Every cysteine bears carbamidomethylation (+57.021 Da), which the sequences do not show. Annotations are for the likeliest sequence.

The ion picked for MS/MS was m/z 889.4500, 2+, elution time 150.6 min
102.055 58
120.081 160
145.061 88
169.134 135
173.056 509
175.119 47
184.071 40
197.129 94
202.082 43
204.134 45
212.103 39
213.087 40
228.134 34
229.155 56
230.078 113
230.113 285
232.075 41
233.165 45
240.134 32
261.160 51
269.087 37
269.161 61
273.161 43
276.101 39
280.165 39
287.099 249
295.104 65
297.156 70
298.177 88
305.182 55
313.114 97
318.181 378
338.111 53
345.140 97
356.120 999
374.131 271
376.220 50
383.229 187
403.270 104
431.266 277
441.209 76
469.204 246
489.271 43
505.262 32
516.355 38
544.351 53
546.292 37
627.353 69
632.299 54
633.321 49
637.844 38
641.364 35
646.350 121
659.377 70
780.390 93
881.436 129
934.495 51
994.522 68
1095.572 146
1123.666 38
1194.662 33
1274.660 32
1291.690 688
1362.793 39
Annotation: y2+ = 204.134; y3+ = 305.182; y4+ = 376.220; y5+ = 505.262; y6+ = 633.321; y7+ = 780.390; y8+ = 881.436; y9+ = 994.522; y10+ = 1095.572; y12+ = 1291.690; y12++ = 646.350; b1+ = 173.056; b2+ = 230.078; b3+ = 287.099; b4+ = 374.131; y12-NH3+ = 1274.660; b3-H2O+ = 269.087; b4-H2O+ = 356.120; b5-H2O+ = 469.204; a1+ = 145.061; a2+ = 202.082; internal PV-CO = 169.134; internal PV = 197.129; internal ATG-H2O = 212.103; internal ATG = 230.113; internal SIP-H2O = 280.165; internal SIP = 298.177; internal PVTLTF = 659.377; imm(E) = 102.055; imm(F) = 120.081
Hits:
  [Carbamyl]-EGGSIPVTLTFQEATGK	near certain
Mods: carbamylation on the N-terminus
Monoisotopic mass: 1776.8894 Da
Mass error: -2.2 ppm
Bonds covered: 14 of 16
Taxon: Homo sapiens
Measured neutral mass: 1776.885 Da
Order taken from the database: P6-V7, G16-K17

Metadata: Sample from Homo sapiens. Experimental condition: material: prostate tissue, formalin-fixed paraffin-embedded; method: Super-SILAC spike-in standard, SAX fractionation, Q Exactive; extract: whole cell protein extract, FASP digest. Cleaved with trypsin. These are HCD spectra.